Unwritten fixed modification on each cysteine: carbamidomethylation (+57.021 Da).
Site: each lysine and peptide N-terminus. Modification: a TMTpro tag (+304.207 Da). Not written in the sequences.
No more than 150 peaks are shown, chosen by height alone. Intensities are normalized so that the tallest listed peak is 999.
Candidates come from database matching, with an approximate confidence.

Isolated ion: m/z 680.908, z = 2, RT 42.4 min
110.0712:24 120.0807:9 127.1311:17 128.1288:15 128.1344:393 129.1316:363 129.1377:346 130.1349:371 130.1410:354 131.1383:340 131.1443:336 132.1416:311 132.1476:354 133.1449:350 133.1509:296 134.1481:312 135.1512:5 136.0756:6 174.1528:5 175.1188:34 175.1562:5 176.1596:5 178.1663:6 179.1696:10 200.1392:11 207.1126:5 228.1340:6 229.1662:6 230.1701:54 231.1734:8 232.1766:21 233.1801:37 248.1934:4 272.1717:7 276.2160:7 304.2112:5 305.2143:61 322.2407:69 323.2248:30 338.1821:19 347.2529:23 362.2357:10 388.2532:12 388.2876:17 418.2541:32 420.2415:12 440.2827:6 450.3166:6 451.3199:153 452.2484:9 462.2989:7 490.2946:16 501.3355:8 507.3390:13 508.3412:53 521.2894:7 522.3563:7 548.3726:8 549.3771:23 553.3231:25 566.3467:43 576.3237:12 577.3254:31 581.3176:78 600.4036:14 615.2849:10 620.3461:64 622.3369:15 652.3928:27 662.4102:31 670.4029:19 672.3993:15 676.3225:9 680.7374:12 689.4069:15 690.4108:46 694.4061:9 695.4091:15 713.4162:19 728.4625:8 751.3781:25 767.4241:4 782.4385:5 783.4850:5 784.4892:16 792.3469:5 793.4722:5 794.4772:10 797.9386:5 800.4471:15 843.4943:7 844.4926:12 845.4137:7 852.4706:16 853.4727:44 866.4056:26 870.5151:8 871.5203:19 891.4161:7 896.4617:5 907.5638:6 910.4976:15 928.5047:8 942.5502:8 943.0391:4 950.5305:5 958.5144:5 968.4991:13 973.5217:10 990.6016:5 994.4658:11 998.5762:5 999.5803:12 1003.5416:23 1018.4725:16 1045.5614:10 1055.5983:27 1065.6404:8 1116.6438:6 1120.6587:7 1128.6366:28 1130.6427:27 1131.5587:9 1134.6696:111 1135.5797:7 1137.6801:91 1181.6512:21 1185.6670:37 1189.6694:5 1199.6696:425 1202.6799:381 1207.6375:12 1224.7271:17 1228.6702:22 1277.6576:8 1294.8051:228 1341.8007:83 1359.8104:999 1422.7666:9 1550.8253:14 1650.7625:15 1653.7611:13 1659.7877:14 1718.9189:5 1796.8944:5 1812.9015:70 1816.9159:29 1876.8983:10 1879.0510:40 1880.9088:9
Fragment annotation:
  451.3199 y1 +K
  508.3412 y2 +G
  784.4892 y4 +IY
  871.5203 y5 +S
  942.5502 y6 +A
  999.5803 y7 +G
  362.2357 b1 +G
  490.2946 b3 +GA
  577.3254 b4 +S
  690.4108 b5 +I
  853.4727 b6 +Y
  910.4976 b7 +G
  462.2989 a3
  672.3993 parent-NH3++
  136.0756 imm Y
  305.2143 whole tag
  127.1311 tag reporter
  128.1288 tag reporter
  128.1344 tag reporter
  129.1316 tag reporter
  129.1377 tag reporter
  130.1349 tag reporter
  130.1410 tag reporter
  131.1383 tag reporter
  131.1443 tag reporter
  132.1416 tag reporter
  132.1476 tag reporter
  133.1449 tag reporter
  133.1509 tag reporter
  134.1481 tag reporter
  135.1512 tag reporter
Proposed sequence: GGASIYGK
Chance of being right: 0.90
Modifications: only the fixed ones
Elemental formula: C49[13C]14H103N11[15N]4O17
Theoretical neutral mass: 1359.8007 Da
Bond coverage: 7 of 7
Protein's organism: Rattus norvegicus
Precursor neutral mass: 1359.801 Da

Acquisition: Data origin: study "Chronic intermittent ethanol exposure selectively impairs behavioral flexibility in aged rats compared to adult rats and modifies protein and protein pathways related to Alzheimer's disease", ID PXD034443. Organism: Rattus norvegicus. Sample conditions: material: hippocampus; time: aged (70 weeks old at start); tmt mix: ethanol gavage and water gavage rats; fraction: 10. Protein cleavage by trypsin. Run on Q Exactive HF.